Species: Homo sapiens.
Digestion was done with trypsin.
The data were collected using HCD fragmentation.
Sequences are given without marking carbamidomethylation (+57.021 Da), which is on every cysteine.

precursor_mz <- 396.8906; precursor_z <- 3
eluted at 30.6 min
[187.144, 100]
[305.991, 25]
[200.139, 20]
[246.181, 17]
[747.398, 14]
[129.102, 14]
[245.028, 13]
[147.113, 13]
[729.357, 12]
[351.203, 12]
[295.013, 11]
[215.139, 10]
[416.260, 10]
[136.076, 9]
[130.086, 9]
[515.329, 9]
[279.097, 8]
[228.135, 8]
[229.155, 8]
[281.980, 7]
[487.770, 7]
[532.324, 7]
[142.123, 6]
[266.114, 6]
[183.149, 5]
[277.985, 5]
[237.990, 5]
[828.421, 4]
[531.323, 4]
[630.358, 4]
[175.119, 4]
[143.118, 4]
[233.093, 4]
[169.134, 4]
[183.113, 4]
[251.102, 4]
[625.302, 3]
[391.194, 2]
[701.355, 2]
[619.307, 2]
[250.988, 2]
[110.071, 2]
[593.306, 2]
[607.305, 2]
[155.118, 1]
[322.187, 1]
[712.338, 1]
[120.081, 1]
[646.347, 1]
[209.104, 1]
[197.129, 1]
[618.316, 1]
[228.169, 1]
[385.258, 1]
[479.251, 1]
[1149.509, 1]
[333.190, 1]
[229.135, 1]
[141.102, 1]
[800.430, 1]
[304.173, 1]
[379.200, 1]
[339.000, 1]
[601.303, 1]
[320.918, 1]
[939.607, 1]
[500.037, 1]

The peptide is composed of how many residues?
The peptide has 10 residues.

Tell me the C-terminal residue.
K = lysine.

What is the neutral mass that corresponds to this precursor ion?
Evaluating 3 × (m/z − 1.00728) gives 1187.650 Da.

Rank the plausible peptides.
{"TINLTDRQ[Deamidated]VK": "high"}

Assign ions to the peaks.
y1 +K 147.113
y2 +V 246.181
y4 +RQ[Deamidated] 531.323
y5 +D 646.347
y6 +T 747.398
y8^2+ +NL 487.770
b2 +TI 215.139
y1-H2O 129.102
y1-NH3 130.086
y2-H2O 228.169
y2-NH3 229.155
y8-NH3^2+ 479.251
b2-H2O 197.129
a2 187.144
internal IN-CO 200.139
internal IN 228.135

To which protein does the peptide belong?
Homeobox protein Hox-C10 (HOXC10, Q9NYD6), residues 304 to 313.

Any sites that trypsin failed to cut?
The count is 1, after R7.